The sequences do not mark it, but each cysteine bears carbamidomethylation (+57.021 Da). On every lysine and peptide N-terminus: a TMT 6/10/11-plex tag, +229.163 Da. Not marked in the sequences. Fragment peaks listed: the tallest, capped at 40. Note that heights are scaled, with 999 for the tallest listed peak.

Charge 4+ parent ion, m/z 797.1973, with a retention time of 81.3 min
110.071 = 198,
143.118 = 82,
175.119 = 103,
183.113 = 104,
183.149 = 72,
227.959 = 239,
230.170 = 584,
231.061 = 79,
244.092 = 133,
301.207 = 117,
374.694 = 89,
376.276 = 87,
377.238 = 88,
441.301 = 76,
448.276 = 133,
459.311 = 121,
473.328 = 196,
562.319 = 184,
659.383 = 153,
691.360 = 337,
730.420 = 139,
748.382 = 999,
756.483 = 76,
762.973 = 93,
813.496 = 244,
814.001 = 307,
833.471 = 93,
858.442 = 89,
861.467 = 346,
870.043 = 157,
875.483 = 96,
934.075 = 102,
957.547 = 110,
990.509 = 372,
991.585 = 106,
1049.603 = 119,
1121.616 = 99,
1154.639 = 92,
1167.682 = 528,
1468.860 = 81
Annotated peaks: 175.119 -> y1 +R, 659.383 -> y6, 730.420 -> y7 +A, 957.547 -> y9 +NL, 1167.682 -> y11 +PL, 762.973 -> y12(2+) +K, 813.496 -> y13(2+) +T, 870.043 -> y14(2+) +I, 934.075 -> y15(2+) +Q, 991.585 -> y16(2+) +D, 875.483 -> y22(3+), 301.207 -> b1 +A, 448.276 -> b2 +F, 562.319 -> b4 +GG, 691.360 -> b5 +E, 748.382 -> b6 +G, 861.467 -> b7 +I, 990.509 -> b8 +E, 1154.639 -> y19-17(2+), 833.471 -> a7, 231.061 -> internal-DD, 244.092 -> internal-DQ, 441.301 -> internal-TK-18, 459.311 -> internal-TK, 230.170 -> tag ion, 814.001 -> y13(2+) 13C
ID: AFGGEGIEVDDQITKPLNLANSAVLR
Probability: 0.99
Mods: only the fixed ones; Formula: C135[13C]8H235N35[15N]2O44; Theoretical neutral mass: 3184.7498 Da; Precursor error: +3.2 ppm; Intensity explained: 78%; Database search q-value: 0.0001; Measured neutral mass: 3184.760 Da; Residues whose order the peaks leave open: V9-D10, P16-L17, N18-L19, N21-L25

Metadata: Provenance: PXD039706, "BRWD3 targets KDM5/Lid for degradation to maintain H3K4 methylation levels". The sample was obtained from Drosophila melanogaster. Sample conditions: material: embryos; time: 18-24 h after egg laying; extract: anti-HA immunoprecipitation; mixed conditions: BRWD3-HA IP and Oregon-R control IP, 3 replicates each. The proteins underwent trypsin digestion. Fragmentation was carried out by HCD, with Orbitrap Fusion as the instrument.